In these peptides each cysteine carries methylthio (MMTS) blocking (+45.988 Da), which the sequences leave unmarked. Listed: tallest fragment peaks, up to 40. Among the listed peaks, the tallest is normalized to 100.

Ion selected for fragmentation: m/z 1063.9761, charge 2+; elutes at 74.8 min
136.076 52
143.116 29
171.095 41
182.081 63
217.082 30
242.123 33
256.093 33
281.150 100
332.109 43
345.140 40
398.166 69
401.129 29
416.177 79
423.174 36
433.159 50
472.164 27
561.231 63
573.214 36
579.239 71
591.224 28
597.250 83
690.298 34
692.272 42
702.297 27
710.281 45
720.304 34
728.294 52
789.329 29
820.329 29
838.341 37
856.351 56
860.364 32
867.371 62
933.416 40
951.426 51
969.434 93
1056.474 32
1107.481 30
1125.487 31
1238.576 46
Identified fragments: 281.150: y2, 969.434: b9, 597.250: b6, 416.177: b5-H2O, 579.239: b6-H2O, 182.081: y1, 856.351: b8, 728.294: b7, 136.076: imm(Y), 951.426: b9-H2O, 433.159: TSED internal, 1238.576: b12-H2O, 710.281: b7-H2O, 332.109: SED internal, 345.140: b4-H2O, 838.341: b8-H2O, 1056.474: b10, 1125.487: b11-H2O, 217.082: SE internal
Interpretation: SSSTAYMQLSSLTSEDSAVY
Probability: 90%
Lower-ranked matches: nothing close
Mods: none
Calculated mass: 2125.9361 Da
Bonds covered: 7 of 19
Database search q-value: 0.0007
Precursor neutral mass: 2125.938 Da
Specificity: one end was not made by the enzyme

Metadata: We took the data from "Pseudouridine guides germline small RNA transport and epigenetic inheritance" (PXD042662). The specimen is from Arabidopsis thaliana. Sample details: extract: anti-GFP immunoprecipitation. enzyme=trypsin. MS/MS acquired on Orbitrap Exploris 480.